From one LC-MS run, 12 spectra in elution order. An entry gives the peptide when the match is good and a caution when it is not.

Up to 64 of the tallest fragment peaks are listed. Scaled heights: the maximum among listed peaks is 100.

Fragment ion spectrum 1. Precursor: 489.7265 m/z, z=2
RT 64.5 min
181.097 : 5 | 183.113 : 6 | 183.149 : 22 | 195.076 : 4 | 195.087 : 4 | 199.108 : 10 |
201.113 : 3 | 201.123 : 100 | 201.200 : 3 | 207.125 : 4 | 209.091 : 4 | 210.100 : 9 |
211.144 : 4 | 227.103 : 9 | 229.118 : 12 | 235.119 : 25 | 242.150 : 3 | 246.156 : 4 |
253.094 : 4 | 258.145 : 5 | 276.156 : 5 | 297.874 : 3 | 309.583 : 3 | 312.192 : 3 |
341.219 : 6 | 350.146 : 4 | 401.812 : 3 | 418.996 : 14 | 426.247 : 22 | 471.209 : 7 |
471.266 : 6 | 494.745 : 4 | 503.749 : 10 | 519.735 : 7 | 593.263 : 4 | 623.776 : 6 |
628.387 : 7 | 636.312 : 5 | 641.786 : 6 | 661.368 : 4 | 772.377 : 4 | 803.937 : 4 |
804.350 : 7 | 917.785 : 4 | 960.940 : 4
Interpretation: unidentified
Measured neutral mass: 977.438 Da

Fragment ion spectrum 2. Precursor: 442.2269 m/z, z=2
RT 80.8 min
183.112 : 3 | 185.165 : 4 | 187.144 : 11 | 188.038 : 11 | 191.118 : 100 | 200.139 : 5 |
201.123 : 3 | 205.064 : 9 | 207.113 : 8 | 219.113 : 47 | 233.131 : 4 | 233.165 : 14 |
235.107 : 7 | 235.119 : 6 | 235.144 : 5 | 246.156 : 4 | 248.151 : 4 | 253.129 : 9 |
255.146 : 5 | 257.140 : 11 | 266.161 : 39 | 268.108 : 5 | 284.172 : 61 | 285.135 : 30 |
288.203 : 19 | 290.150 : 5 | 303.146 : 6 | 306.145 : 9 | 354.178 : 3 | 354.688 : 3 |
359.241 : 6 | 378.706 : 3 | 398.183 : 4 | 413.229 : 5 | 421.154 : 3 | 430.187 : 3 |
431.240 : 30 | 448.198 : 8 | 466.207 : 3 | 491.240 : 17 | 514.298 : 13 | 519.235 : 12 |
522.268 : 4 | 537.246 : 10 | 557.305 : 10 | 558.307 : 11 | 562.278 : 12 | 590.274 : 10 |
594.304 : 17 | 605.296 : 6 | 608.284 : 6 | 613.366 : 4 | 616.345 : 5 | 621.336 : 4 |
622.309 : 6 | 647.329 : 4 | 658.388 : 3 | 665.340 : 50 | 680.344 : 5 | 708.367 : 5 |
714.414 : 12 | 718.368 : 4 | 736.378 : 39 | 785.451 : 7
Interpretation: not identified
Measured neutral mass: 882.439 Da

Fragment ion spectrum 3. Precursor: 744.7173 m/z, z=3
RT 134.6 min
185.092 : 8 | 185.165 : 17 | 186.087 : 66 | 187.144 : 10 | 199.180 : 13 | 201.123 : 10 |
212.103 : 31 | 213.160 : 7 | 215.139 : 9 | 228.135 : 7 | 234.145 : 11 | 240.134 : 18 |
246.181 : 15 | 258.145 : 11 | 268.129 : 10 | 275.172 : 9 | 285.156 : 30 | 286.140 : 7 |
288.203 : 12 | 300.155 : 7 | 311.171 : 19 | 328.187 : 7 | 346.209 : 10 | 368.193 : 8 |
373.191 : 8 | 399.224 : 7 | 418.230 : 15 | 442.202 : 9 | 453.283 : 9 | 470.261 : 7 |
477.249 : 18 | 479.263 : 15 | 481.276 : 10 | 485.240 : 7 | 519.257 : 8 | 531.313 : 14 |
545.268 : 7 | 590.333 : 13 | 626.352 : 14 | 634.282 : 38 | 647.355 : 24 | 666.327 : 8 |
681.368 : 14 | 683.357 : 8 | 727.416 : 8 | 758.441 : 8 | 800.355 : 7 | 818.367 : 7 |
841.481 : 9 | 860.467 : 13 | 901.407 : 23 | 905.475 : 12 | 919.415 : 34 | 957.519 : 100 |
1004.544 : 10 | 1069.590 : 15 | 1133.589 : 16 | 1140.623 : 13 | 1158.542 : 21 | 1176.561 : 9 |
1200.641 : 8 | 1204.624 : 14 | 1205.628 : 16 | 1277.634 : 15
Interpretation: not identified
Measured neutral mass: 2231.130 Da
Several fragments fit a peptide of similar m/z: ANVAEVM[Oxidation]NIIGDVK [z=2] - 186.087: b2+; 246.181: y2+; 285.156: b3+; 418.230: y4+; 531.313: y5+; 758.441: y7+; 905.475: y8+; 1004.544: y9+; 1133.589: y10+; 1204.624: y11+

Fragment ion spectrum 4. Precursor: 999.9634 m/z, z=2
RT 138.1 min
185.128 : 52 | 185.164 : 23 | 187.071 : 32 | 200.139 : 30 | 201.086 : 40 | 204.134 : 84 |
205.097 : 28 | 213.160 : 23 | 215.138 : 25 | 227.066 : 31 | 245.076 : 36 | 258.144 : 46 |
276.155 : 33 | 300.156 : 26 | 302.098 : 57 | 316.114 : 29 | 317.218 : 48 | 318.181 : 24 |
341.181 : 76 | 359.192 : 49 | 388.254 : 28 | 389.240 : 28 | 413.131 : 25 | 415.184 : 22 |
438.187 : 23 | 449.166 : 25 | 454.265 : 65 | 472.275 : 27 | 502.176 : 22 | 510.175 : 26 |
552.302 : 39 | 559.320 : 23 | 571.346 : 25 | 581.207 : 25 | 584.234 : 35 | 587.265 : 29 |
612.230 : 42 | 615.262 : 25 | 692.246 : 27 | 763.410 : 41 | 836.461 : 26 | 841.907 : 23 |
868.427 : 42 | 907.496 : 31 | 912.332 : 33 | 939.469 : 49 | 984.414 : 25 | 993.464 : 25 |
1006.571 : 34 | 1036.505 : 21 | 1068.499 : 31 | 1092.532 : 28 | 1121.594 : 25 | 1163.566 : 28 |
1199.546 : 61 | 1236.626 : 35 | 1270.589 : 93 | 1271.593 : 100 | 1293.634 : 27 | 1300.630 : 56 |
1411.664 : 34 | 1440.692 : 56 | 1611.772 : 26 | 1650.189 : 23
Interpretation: no confident match
Measured neutral mass: 1997.912 Da

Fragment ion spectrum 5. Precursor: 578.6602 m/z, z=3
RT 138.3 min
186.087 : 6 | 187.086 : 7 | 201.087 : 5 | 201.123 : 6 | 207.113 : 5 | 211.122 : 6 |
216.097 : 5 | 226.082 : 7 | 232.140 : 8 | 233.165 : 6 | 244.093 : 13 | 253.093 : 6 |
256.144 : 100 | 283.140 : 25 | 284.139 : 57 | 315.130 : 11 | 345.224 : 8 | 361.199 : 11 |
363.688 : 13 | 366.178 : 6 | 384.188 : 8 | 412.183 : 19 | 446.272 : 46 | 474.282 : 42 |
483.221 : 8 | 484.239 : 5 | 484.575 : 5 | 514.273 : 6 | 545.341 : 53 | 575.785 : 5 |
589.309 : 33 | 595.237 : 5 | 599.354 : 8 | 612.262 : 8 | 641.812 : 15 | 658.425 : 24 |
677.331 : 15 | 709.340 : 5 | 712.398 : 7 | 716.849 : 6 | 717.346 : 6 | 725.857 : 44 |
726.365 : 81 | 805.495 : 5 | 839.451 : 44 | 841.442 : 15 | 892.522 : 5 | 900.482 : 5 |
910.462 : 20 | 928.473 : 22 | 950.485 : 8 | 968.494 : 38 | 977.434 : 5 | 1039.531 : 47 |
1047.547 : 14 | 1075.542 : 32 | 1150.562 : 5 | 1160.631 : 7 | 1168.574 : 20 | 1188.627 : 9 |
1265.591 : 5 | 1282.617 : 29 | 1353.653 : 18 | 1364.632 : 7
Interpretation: unidentified
Measured neutral mass: 1732.959 Da
Several fragments fit a peptide of similar m/z: IIRAEEESFLVTLGR [z=3] - 232.140: y2+; 345.224: y3+; 446.272: y4+; 545.341: y5+; 658.425: y6+; 712.398: b6+; 805.495: y7+; 841.442: b7+; 892.522: y8+; 928.473: b8+; 1075.542: b9+; 1188.627: b10+

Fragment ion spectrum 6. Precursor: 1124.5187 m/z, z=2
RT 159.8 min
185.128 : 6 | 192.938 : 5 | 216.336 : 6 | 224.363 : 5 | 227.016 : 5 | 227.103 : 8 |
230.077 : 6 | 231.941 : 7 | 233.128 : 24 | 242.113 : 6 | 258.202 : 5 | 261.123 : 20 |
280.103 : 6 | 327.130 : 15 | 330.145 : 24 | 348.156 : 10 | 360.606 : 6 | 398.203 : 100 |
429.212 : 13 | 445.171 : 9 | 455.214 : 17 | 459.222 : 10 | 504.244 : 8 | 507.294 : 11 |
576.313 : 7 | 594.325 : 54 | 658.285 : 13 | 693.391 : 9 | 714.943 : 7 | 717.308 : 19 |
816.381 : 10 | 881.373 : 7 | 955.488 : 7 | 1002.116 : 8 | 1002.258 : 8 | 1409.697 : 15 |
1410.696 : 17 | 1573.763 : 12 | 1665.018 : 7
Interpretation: not identified
Measured neutral mass: 2247.023 Da

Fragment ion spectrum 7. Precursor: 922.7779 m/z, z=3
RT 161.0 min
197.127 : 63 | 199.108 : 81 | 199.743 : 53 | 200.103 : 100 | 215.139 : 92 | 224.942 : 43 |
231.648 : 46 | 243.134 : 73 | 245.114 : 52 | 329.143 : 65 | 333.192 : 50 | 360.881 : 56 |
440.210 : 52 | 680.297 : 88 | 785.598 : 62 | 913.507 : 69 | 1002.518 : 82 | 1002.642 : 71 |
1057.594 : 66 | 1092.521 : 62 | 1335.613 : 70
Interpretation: unassigned
Measured neutral mass: 2765.312 Da

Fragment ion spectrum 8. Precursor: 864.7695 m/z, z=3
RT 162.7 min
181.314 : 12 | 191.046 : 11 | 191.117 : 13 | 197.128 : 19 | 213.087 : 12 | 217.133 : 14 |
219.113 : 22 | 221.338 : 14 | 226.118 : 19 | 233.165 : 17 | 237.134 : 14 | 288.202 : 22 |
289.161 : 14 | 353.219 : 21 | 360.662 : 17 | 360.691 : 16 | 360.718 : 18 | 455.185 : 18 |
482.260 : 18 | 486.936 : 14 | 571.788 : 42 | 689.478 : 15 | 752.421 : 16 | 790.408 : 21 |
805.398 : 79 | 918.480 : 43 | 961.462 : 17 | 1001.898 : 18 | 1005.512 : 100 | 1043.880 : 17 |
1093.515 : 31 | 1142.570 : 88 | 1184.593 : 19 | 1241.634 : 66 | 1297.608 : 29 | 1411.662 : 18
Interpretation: no reliable match
Measured neutral mass: 2591.287 Da
Several fragments fit a peptide of similar m/z: ELKETMGSVDFIVHSIGMSQNIR [z=3] - 288.202: y2+; 805.398: y7+; 918.480: y8+; 1005.512: y9+; 1142.570: y10+; 1241.634: y11+

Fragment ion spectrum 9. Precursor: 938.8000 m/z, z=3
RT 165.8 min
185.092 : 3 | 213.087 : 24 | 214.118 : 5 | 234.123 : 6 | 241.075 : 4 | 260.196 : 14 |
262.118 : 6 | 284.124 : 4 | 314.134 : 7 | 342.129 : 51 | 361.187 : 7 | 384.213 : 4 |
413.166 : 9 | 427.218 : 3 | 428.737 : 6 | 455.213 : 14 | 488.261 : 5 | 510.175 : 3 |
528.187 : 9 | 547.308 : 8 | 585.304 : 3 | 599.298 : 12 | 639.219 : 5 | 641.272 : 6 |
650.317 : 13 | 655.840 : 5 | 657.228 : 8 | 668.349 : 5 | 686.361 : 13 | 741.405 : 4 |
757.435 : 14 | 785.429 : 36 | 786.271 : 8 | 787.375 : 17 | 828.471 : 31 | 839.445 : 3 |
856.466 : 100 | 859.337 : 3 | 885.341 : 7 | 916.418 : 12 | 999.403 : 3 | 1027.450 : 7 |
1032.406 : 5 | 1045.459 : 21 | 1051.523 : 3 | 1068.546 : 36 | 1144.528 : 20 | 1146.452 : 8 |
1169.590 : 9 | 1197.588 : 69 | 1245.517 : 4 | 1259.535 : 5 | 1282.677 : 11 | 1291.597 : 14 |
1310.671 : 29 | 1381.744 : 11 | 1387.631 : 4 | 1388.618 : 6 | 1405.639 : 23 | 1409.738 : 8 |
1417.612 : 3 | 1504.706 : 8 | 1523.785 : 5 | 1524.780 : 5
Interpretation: no reliable match
Measured neutral mass: 2813.378 Da

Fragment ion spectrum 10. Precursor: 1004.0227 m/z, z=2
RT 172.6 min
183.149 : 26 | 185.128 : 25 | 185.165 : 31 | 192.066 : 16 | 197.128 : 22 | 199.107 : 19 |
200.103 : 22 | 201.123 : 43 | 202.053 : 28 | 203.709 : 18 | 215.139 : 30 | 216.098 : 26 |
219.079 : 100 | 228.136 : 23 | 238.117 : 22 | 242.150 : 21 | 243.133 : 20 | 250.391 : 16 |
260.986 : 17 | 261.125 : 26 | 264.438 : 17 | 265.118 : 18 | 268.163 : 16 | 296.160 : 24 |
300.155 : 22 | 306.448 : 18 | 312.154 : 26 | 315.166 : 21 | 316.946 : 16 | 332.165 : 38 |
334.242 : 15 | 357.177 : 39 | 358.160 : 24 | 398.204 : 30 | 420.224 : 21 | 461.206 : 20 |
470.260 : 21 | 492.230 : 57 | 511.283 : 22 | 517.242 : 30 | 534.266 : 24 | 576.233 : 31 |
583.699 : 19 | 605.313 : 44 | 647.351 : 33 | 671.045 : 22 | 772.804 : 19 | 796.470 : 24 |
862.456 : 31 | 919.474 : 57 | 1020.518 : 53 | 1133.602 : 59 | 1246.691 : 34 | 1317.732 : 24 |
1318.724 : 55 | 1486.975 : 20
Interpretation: unassigned
Measured neutral mass: 2006.031 Da
Several fragments fit a peptide of similar m/z: AM[Oxidation]LEDIAILTGGTVISEEK [z=2] - 219.079: b2+; 332.165: b3+; 461.206: b4+; 492.230: y4+; 576.233: b5+; 605.313: y5+; 862.456: y8+; 919.474: y9+; 1020.518: y10+; 1133.602: y11+; 1246.691: y12+; 1317.732: y13+

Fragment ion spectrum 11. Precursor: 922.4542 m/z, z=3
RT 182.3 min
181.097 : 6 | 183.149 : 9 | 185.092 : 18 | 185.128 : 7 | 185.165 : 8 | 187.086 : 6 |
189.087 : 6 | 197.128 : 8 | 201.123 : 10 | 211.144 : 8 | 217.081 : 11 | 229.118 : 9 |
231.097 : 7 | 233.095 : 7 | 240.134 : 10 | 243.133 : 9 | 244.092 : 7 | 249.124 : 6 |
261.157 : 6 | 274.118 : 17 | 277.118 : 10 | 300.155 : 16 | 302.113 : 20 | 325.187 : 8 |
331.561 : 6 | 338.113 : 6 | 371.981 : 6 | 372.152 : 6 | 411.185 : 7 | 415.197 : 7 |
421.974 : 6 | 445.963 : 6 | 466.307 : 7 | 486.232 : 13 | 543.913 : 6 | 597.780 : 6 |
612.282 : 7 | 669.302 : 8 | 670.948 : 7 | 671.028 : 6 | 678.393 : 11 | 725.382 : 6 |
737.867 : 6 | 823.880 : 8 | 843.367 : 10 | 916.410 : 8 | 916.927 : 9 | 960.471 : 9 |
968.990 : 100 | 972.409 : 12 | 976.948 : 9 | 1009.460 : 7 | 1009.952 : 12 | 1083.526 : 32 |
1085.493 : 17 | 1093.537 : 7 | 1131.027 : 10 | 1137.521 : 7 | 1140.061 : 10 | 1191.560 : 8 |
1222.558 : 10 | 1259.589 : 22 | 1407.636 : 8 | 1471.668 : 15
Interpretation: unidentified
Measured neutral mass: 2764.341 Da

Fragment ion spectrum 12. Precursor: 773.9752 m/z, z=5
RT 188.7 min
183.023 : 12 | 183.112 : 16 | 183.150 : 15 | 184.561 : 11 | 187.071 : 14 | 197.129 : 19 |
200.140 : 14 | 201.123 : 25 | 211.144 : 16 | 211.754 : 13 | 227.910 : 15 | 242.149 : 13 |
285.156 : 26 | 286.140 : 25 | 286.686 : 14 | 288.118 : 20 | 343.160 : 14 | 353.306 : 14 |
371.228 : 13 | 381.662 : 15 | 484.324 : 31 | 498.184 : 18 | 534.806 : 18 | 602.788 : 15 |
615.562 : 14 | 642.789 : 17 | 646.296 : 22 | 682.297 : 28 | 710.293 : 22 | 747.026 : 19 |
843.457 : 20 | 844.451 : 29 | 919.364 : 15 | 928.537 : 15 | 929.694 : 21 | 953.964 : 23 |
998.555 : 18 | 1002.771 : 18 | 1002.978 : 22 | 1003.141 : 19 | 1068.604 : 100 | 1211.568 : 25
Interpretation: unassigned
Measured neutral mass: 3864.840 Da

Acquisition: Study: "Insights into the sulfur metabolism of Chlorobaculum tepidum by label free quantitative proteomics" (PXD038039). Sample origin: Chlorobaculum tepidum TLS. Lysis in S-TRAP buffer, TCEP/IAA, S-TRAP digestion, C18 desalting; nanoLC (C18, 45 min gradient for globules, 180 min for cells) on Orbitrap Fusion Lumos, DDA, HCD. Conditions of this sample: material: whole cell lysate; time: 20 hours post incubation. The digestion used trypsin. Precursor fragmentation: HCD.